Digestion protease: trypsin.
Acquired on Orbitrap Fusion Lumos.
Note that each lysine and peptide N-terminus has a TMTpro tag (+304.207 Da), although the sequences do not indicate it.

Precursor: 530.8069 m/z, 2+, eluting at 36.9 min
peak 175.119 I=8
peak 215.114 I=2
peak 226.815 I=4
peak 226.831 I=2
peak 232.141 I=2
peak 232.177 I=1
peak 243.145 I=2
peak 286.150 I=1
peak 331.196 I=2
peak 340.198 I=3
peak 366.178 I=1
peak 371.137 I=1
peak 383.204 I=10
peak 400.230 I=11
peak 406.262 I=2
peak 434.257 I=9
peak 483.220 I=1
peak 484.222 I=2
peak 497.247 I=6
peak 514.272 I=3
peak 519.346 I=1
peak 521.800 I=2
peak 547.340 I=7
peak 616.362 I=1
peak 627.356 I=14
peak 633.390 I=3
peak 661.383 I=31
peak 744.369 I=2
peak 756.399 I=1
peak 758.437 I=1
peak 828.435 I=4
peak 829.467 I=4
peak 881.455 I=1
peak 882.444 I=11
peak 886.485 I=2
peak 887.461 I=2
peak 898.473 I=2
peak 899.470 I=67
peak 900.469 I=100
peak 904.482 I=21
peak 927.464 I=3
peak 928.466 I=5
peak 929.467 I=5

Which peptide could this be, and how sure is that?
ELNPAGR
Confidence: 99%

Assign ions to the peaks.
  175.12 y1
  215.11 y2-NH3
  232.14 y2
  286.15 y3-NH3
  383.20 y4-NH3
  400.23 y4
  406.26 a1
  434.26 b1
  497.25 y5-NH3
  514.27 y5
  519.35 a2
  521.80 precursor-H2O 2+
  547.34 b2
  627.36 y6
  633.39 a3
  661.38 b3
  758.44 b4
  829.47 b5

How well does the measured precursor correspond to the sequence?
Theoretical m/z 530.8072; mass error -0.5 ppm.

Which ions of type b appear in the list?
b1, b2, b3, b4 and b5.

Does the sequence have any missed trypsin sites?
Missed cleavages: none.

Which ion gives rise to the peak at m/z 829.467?
The ion b5 gives the peak at m/z 829.467; it corresponds to the first 5 residues (ELNPA), charge 1+.